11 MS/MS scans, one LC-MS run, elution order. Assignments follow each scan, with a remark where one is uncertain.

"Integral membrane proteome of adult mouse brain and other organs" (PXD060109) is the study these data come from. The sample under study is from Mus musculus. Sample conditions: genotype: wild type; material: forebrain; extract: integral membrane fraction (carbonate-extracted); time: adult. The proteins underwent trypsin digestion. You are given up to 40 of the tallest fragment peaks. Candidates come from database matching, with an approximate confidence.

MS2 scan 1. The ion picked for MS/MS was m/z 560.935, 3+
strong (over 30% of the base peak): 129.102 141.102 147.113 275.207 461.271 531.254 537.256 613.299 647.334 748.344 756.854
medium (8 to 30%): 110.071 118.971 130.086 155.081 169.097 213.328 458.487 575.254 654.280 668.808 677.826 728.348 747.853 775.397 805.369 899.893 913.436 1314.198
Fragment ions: 147.113 (y(1)); 275.207 (y(2)); 461.271 (y(4)); 647.334 (y(6)); 775.397 (y(7)); 613.299 (y(11)++); 677.826 (y(12)++); 728.348 (y(13)++); 756.854 (y(14)++); 537.256 (y(15)+++); 169.097 (b(2)); 129.102 (y(1)-H2O); 130.086 (y(1)-NH3); 747.853 (y(14)-H2O++); 748.344 (y(14)-NH3++); 141.102 (a(2)); 155.081 (int. PG); 110.071 (immonium H)
Peptide: APGTEGQQHQAN(deam)GEKK (98%)

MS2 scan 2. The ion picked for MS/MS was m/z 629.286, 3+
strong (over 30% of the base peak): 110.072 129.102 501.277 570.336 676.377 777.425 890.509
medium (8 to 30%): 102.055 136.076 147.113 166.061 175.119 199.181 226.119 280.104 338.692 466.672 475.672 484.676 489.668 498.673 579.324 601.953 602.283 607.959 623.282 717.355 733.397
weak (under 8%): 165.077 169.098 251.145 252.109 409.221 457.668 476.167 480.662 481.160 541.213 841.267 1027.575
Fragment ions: 175.119 (y(1)); 409.221 (y(3)); 579.324 (y(5)); 676.377 (y(6)); 338.692 (y(6)++); 777.425 (y(7)); 890.509 (y(8)); 1027.575 (y(9)); 166.061 (b(1)); 280.104 (b(2)); 498.673 (b(8)++); 841.267 (b(7)-H2O); 489.668 (b(8)-H2O++); 252.109 (a(2)); 623.282 (parent-H2O+++); 169.098 (int. PA); 110.072 (immonium H); 136.076 (immonium Y)
Peptide: (fo)-HNNC(cam)M(ox)ASHLTPAVYAR (80%)

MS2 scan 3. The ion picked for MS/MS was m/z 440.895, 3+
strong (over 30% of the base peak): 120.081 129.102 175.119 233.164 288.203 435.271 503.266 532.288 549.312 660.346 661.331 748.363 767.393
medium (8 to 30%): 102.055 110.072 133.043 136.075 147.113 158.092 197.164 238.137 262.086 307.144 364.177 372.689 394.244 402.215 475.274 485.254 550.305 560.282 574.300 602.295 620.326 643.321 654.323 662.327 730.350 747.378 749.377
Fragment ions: 175.119 (y(1)); 288.203 (y(2)); 435.271 (y(3)); 549.312 (y(4)); 660.346 (y(5)); 747.378 (y(6)); 402.215 (b(3)); 503.266 (b(4)); 574.300 (b(5)); 661.331 (b(6)); 158.092 (y(1)-NH3); 532.288 (y(4)-NH3); 730.350 (y(6)-NH3); 485.254 (b(4)-H2O); 643.321 (b(6)-H2O); 262.086 (int. C(cam)T); 120.081 (immonium F); 133.043 (immonium C(cam))
Peptide: KIC(cam)TASE(-h2o)NFLR (80%); KIC(cam)TAS(-h2o)ENFLR (10%)
The fragments leave the site open.

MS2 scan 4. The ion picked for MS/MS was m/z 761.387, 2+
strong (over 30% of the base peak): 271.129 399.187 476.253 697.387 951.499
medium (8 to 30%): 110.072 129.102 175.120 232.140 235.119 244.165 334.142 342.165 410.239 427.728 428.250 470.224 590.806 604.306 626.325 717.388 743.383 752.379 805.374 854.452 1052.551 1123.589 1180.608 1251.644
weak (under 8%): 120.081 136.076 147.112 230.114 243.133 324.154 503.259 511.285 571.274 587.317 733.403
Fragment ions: 175.120 (y(1)); 232.140 (y(2)); 503.259 (y(5)); 604.306 (y(6)); 717.388 (y(7)); 854.452 (y(8)); 427.728 (y(8)++); 951.499 (y(9)); 476.253 (y(9)++); 1052.551 (y(10)); 1123.589 (y(11)); 1180.608 (y(12)); 590.806 (y(12)++); 1251.644 (y(13)); 626.325 (y(13)++); 271.129 (b(2)); 342.165 (b(3)); 399.187 (b(4)); 470.224 (b(5)); 571.274 (b(6)); 324.154 (b(3)-H2O); 243.133 (a(2)); 752.379 (parent-H2O++); 230.114 (int. GAT); 235.119 (int. PH); 110.072 (immonium H)
Peptide: (fo)-EIAGATPHITAAEGR (90%)

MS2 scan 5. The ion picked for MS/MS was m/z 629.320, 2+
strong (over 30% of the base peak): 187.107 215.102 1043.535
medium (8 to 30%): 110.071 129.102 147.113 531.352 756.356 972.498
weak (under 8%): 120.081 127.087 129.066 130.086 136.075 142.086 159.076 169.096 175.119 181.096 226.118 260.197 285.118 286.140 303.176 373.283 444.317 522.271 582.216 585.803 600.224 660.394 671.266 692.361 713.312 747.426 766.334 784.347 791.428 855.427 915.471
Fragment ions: 147.113 (y(1)); 260.197 (y(2)); 373.283 (y(3)); 444.317 (y(4)); 531.352 (y(5)); 660.394 (y(6)); 747.426 (y(7)); 915.471 (y(9)); 972.498 (y(10)); 1043.535 (y(11)); 522.271 (y(11)++); 215.102 (b(2)); 286.140 (b(3)); 129.102 (y(1)-H2O); 130.086 (y(1)-NH3); 187.107 (a(2)); 129.066 (int. AG); 159.076 (int. AS)
Peptide: DVAGD(-h2o)ASESALLK (85%)

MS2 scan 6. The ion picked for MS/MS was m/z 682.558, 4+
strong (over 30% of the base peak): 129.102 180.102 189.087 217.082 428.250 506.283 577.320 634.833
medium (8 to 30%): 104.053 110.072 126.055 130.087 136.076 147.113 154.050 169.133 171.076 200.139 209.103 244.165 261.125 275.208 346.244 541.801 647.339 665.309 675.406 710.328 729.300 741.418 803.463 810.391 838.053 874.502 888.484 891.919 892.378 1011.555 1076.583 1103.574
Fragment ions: 147.113 (y(1)); 275.208 (y(2)); 346.244 (y(3)); 675.406 (y(6)); 803.463 (y(7)); 874.502 (y(8)); 1011.555 (y(9)); 506.283 (y(9)++); 541.801 (y(10)++); 577.320 (y(11)++); 634.833 (y(12)++); 710.328 (y(13)++); 810.391 (y(15)++); 891.919 (y(16)++); 217.082 (b(2)); 129.102 (y(1)-H2O); 130.087 (y(1)-NH3); 189.087 (a(2)); 200.139 (int. AK); 209.103 (int. AH); 428.250 (int. EVAK); 104.053 (immonium M); 110.072 (immonium H); 136.076 (immonium Y)
Peptide: SEMEM(ox)AHLYSLC(triox)DAAHAQTEVAKK (50%); SEM(ox)EMAHLYSLC(triox)DAAHAQTEVAKK (35%)
The fragments leave the site open.

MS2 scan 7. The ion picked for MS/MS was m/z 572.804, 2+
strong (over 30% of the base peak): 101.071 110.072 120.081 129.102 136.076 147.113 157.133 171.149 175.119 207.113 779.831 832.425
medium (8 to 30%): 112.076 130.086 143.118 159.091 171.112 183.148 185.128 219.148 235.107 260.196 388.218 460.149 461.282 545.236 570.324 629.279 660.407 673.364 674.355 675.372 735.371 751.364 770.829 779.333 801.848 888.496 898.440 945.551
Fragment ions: 147.113 (y(1)); 260.196 (y(2)); 735.371 (y(6)); 832.425 (y(7)); 185.128 (b(2)); 129.102 (y(1)-H2O); 130.086 (y(1)-NH3); 157.133 (a(2)); 101.071 (immonium Q)
Peptide: ALQPPC(triox)NLLK (85%)

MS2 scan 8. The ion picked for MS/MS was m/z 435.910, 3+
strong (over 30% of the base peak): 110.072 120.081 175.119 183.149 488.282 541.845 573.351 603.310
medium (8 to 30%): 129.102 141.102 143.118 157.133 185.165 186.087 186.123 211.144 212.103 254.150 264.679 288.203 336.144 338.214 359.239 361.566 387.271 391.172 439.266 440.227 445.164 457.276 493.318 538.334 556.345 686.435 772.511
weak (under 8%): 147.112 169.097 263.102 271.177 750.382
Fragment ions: 175.119 (y(1)); 288.203 (y(2)); 359.239 (y(3)); 488.282 (y(4)); 603.310 (y(5)); 750.382 (y(6)); 457.276 (b(4)); 556.345 (b(5)); 271.177 (y(2)-NH3); 439.266 (b(4)-H2O); 538.334 (b(5)-H2O); 263.102 (int. FD); 120.081 (immonium F)
Peptide: (cam)-GLKTVFDEAIR (50%); GLK(cam)TVFDEAIR (20%)
The fragments leave the site open.

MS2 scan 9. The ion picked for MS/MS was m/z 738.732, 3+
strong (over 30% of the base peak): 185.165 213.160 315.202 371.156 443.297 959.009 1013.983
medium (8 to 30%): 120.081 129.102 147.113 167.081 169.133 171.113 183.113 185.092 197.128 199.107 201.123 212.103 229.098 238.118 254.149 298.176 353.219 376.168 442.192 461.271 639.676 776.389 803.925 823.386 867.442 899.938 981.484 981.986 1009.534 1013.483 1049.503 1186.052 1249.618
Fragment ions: 147.113 (y(1)); 315.202 (y(3)); 443.297 (y(4)); 803.925 (y(14)++); 959.009 (y(17)++); 639.676 (y(17)+++); 1009.534 (y(18)++); 197.128 (b(2)); 298.176 (b(3)); 129.102 (y(1)-H2O); 201.123 (y(2)-NH3); 169.133 (a(2))
Peptide: VPTPNVSVVDLTC(triox)RLEKPAK (35%)

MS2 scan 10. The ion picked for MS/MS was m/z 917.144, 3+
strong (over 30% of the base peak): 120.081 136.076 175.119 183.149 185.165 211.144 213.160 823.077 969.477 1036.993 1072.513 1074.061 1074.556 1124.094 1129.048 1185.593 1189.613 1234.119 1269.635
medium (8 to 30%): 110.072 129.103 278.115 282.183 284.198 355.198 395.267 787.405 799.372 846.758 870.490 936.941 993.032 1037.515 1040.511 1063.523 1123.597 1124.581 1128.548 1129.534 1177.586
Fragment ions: 175.119 (y(1)); 799.372 (y(6)); 969.477 (y(8)); 1040.511 (y(9)); 1177.586 (y(10)); 1128.548 (y(20)++); 213.160 (b(2)); 284.198 (b(3)); 185.165 (a(2)); 282.183 (int. APL); 395.267 (int. APLL); 110.072 (immonium H); 120.081 (immonium F); 1129.048 (y(20)++ M+1)
Peptide: LVAPLLATVTILDDDHAGIFSFQDR with a sodium ion in place of a proton (+21.982 Da); the site is not settled (40%)

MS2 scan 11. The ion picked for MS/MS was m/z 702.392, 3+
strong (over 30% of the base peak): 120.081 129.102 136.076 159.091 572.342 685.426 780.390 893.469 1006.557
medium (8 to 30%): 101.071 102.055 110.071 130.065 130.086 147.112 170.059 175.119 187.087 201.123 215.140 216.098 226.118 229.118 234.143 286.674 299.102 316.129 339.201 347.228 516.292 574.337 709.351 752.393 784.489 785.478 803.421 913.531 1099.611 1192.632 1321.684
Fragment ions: 147.112 (y(1)); 234.143 (y(2)); 347.228 (y(3)); 572.342 (y(5)); 286.674 (y(5)++); 685.426 (y(6)); 784.489 (y(7)); 913.531 (y(8)); 1099.611 (y(9)); 709.351 (b(6)); 780.390 (b(7)); 893.469 (b(8)); 1006.557 (b(9)); 1192.632 (b(10)); 1321.684 (b(11)); 129.102 (y(1)-H2O); 130.086 (y(1)-NH3); 752.393 (a(7)); 201.123 (int. LS); 215.140 (int. TL); 226.118 (int. PQ); 229.118 (int. EV); 316.129 (int. WE); 339.201 (int. LPQ); 101.071 (immonium Q); 102.055 (immonium E); 110.071 (immonium H); 159.091 (immonium W)
Peptide: (fo)-ELSTLHALLWEVLPQLSK (80%)